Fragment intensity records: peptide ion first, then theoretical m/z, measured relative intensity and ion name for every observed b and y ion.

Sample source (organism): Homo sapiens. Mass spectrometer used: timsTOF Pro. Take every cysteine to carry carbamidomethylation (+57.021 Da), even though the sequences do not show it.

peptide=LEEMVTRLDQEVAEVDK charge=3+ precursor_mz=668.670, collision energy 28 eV
m=243.134 h=39 "b2"
m=361.208 h=41 "y3"
m=372.177 h=52 "b3"
m=503.217 h=26 "b4"
m=561.288 h=71 "y5"
m=602.285 h=35 "b5"
m=651.338 h=47 "y11++"
m=660.356 h=38 "y6"
m=701.862 h=64 "y12++"
m=703.333 h=60 "b6"
m=751.396 h=68 "y13++"
m=789.399 h=41 "y7"
m=816.917 h=35 "y14++"
m=859.434 h=71 "b7"
m=881.438 h=100 "y15++"
m=917.457 h=50 "y8"
m=945.959 h=50 "y16++"
m=1087.545 h=25 "b9"

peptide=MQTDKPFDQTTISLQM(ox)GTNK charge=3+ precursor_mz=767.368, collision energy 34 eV
m=260.106 h=4 "b2"
m=261.156 h=22 "y2"
m=347.663 h=57 "y6++"
m=361.154 h=25 "b3"
m=404.205 h=100 "y7++"
m=419.225 h=25 "y4"
m=476.181 h=26 "b4"
m=482.216 h=48 "b8++"
m=504.263 h=60 "y9++"
m=546.245 h=9 "b9++"
m=566.260 h=25 "y5"
m=596.769 h=5 "b10++"
m=604.276 h=10 "b5"
m=605.311 h=33 "y11++"
m=647.293 h=42 "b11++"
m=694.319 h=28 "y6"
m=701.329 h=54 "b6"
m=703.835 h=41 "b12++"
m=747.351 h=46 "b13++"
m=807.403 h=20 "y7"
m=848.397 h=28 "b7"
m=867.922 h=26 "b15++"
m=894.435 h=49 "y8"
m=963.424 h=23 "b8"
m=970.475 h=44 "y17++"
m=1007.519 h=57 "y9"
m=1020.999 h=63 "y18++"
m=1108.567 h=19 "y10"
m=1192.530 h=10 "b10"
m=1209.614 h=23 "y11"
m=1293.578 h=17 "b11"
m=1337.673 h=9 "y12"

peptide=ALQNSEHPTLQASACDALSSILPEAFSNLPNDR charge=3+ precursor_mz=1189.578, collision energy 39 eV
m=501.242 h=65 "y4"
m=643.305 h=54 "b6"
m=897.907 h=82 "b17++"
m=954.449 h=91 "b18++"
m=1041.481 h=100 "b20++"
m=1060.010 h=23 "y19++"
m=1154.566 h=57 "b22++"
m=1162.549 h=41 "y10"
m=1174.563 h=89 "y22++"
m=1259.601 h=18 "y11"
m=1290.644 h=56 "b12"

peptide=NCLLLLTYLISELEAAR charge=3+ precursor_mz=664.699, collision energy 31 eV
m=317.193 h=47 "y3"
m=388.165 h=45 "b3"
m=388.201 h=62 "y7++"
m=446.236 h=67 "y4"
m=501.249 h=50 "b4"
m=501.285 h=85 "y9++"
m=559.320 h=73 "y5"
m=614.333 h=29 "b5"
m=688.362 h=57 "y6"
m=727.417 h=100 "b6"
m=775.394 h=76 "y7"
m=828.465 h=37 "b7"
m=888.479 h=93 "y8"
m=991.528 h=37 "b8"
m=1001.563 h=5 "y9"
m=1104.612 h=19 "b9"
m=1164.626 h=43 "y10"

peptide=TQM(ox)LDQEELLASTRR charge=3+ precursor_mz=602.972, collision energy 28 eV
m=230.114 h=51 "b2"
m=377.149 h=21 "b3"
m=473.277 h=46 "y8++"
m=490.233 h=3 "b4"
m=590.337 h=13 "y5"
m=601.828 h=22 "y10++"
m=605.260 h=15 "b5"
m=659.341 h=42 "y11++"
m=703.421 h=19 "y6"
m=715.884 h=17 "y12++"
m=789.401 h=100 "y13++"
m=816.505 h=12 "y7"
m=853.431 h=2 "y14++"
m=945.548 h=12 "y8"

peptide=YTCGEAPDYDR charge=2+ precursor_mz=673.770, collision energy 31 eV
m=290.146 h=8 "y2"
m=453.209 h=78 "y3"
m=482.170 h=100 "b4"
m=611.213 h=64 "b5"
m=665.289 h=54 "y5"
m=682.250 h=65 "b6"
m=736.326 h=56 "y6"
m=865.369 h=50 "y7"
m=922.390 h=39 "y8"
m=1082.421 h=42 "y9"
m=1183.468 h=47 "y10"

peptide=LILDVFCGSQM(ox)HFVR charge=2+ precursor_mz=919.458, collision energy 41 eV
m=274.187 h=41 "y2"
m=340.259 h=27 "b3"
m=421.256 h=27 "y3"
m=455.286 h=43 "b4"
m=554.355 h=32 "b5"
m=558.315 h=24 "y4"
m=701.423 h=12 "b6"
m=705.350 h=30 "y5"
m=833.409 h=21 "y6"
m=861.454 h=22 "b7"
m=918.475 h=28 "b8"
m=920.441 h=100 "y7"
m=977.462 h=17 "y8"
m=1137.493 h=32 "y9"
m=1284.561 h=13 "y10"
m=1383.630 h=27 "y11"
m=1498.657 h=24 "y12"
m=1611.741 h=23 "y13"